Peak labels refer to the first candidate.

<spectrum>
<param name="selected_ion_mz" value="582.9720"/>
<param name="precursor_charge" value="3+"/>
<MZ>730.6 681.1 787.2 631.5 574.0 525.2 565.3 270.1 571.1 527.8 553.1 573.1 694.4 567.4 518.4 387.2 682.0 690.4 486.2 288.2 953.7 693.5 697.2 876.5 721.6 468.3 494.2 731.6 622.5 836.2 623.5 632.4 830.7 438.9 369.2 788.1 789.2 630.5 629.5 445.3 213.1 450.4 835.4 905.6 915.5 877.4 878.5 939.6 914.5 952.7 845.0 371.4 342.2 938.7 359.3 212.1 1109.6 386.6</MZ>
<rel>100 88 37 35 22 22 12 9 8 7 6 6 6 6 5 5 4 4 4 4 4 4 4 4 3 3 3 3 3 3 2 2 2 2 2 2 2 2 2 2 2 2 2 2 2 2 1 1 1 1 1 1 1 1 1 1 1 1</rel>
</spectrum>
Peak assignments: 270.1 b3-H2O | 288.2 b3 | 387.2 b4 | 438.9 y8^2+ | 468.3 b5-H2O | 486.2 b5 | 518.4 y5 | 525.2 y15^3+ | 567.4 b6-H2O | 631.5 y12^2+ | 681.1 y13^2+ | 690.4 y7 | 730.6 y14^2+ | 787.2 y15^2+ | 830.7 y16^2+ | 876.5 y8 | 877.4 y8 isotope
Best hit: SSIVVVGTQWGDEGKGK
Conf.: confident
Alternative assignments: none
Modified residues: none; Elemental formula: C76H123N21O26; Calculated mass: 1745.8948 Da; Backbone bonds with an ion: 8 of 16; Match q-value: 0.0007; Protein: Adenylosuccinate synthetase (purA, P65884); Location: 2-18; Order taken from the database: V6-Q9, G11-D12, E13-K17

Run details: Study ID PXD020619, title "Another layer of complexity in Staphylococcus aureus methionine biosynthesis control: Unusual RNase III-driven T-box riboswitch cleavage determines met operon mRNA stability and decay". The sample was obtained from Staphylococcus aureus subsp. aureus str. Newman. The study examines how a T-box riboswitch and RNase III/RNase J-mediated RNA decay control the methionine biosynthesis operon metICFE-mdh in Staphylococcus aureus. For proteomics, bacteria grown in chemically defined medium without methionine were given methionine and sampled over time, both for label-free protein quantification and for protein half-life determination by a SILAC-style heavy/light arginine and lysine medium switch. Recorded for this sample: strain: Newman; material: cells; medium: chemically defined medium without methionine; treatment: methionine addition after methionine deprivation; dose: 10 mM methionine. Peptides were produced with trypsin as the protease. Fragment tolerance: 0.5 m/z.